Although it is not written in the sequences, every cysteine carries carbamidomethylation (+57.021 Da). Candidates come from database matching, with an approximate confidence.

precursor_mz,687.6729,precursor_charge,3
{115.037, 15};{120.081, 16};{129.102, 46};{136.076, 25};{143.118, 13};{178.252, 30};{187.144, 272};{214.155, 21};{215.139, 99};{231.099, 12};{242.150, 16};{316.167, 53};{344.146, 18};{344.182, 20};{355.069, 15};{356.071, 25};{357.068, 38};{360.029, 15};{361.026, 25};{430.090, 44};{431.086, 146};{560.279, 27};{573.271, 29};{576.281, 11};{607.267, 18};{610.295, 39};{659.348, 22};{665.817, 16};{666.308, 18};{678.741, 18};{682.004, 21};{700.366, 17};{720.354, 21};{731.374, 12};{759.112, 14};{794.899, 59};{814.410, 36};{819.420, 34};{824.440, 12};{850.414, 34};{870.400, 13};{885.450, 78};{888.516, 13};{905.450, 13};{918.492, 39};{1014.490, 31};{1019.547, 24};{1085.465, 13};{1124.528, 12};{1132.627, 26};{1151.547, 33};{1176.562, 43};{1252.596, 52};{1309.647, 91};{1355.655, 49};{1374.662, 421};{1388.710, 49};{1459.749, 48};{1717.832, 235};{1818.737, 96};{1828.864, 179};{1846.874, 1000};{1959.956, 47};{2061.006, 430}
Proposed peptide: TLEEEAK[Label:13C(6)15N(2)]THEAQIQEMR[Label:13C(6)15N(4)] (high, 99%)
Modifications: a heavy SILAC label on K7 and a heavy SILAC label on R17; Formula: C72[13C]12H139N19[15N]6O32S; Theoretical neutral mass: 2059.9963 Da; Cleavages seen: 13 of 16; From protein: Myosin-9 (MYH9, P35579); Observed mass: 2059.997 Da
Matched peaks: 187.144 a2, 214.155 QI-CO internal, 215.139 b2, 242.150 QI internal, 316.167 y2, 344.182 b3, 573.271 y4, 576.281 y9^2+, 682.004 p-NH3^3+, 794.899 y13^2+, 814.410 y6, 850.414 y14-H2O^2+, 885.450 y7, 1014.490 y8, 1151.547 y9, 1176.562 b10, 1252.596 y10, 1388.710 y11, 1459.749 y12, 1717.832 y14, 1828.864 y15-H2O, 1846.874 y15, 1959.956 y16, 2061.006 p

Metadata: The sample was obtained from Homo sapiens. The sample: strain: Jurkat T cells with heavy-labelled Raji B cells; material: PD-1-OST affinity-purified complexes from cell lysate; extract: Strep-Tactin affinity purification. Digestion protease: trypsin. The instrument in this experiment was Orbitrap Fusion Lumos. These are deconvoluted peaks, so an ion of higher charge, the precursor included, can appear at its 1+ m/z.